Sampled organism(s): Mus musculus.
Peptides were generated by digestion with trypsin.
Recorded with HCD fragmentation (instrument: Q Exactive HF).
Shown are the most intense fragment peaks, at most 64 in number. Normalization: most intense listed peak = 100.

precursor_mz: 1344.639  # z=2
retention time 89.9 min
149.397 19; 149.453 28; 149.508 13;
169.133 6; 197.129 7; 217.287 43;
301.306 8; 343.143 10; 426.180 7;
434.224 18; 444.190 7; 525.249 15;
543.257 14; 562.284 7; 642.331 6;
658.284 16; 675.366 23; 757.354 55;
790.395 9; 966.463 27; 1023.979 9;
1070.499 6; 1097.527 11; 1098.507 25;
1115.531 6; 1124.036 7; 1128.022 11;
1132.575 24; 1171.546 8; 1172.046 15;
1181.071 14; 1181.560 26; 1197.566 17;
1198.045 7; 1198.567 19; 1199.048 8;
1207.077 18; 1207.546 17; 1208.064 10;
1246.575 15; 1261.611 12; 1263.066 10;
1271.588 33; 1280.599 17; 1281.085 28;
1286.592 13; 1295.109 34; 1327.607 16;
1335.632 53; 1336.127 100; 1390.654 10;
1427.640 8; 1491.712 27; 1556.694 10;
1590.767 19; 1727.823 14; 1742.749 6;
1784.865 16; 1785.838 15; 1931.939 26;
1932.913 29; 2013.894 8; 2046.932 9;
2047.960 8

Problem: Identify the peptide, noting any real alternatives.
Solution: VPMNTVDFGHVTEEWRDLQSAEK (near certain)

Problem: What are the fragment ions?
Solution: a2 at 169.133 | b2 at 197.129 | internal PMN at 343.143 | y4 at 434.224 | internal PMNT at 444.190 | b5-H2O at 525.249 | b5 at 543.257 | y5 at 562.284 | b6 at 642.331 | internal PMNTVD at 658.284 | y6 at 675.366 | b7 at 757.354 | y7 at 790.395 | y16^2 at 966.463 | y17^2 at 1023.979 | b10 at 1098.507 | y9-NH3 at 1115.531 | y19^2 at 1124.036 | b19^2 at 1128.022 | y9 at 1132.575 | b20^2 at 1171.546 | y20-H2O^2 at 1172.046 | y20^2 at 1181.071 | b11 at 1197.566 | b21-H2O^2 at 1198.045 | b21-NH3^2 at 1198.567 | b21^2 at 1207.077 | y21^2 at 1246.575 | y10 at 1261.611 | b22-NH3^2 at 1263.066 | b22^2 at 1271.588 | b12-H2O at 1280.599 | y22-NH3^2 at 1286.592 | y22^2 at 1295.109 | p-H2O^2 at 1335.632 | p-NH3^2 at 1336.127 | y11 at 1390.654 | b13 at 1427.640 | y12 at 1491.712 | b14 at 1556.694 | y13 at 1590.767 | y14 at 1727.823 | y15 at 1784.865 | y16 at 1931.939 | b17 at 2013.894 | y17 at 2046.932

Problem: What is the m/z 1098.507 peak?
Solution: The ion b10 accounts for m/z 1098.507: the first 10 residues (VPMNTVDFGH), charge 1+.

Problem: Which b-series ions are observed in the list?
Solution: b2, b5, b6, b7, b10, b11, b13, b14, b17, b19, b20, b21 and b22.

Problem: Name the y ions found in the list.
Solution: y4, y5, y6, y7, y9, y10, y11, y12, y13, y14, y15, y16, y17, y19, y20, y21 and y22.

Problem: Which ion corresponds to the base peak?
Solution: The peak at m/z 1336.127 belongs to p-NH3^2, i.e. the whole peptide after loss of ammonia.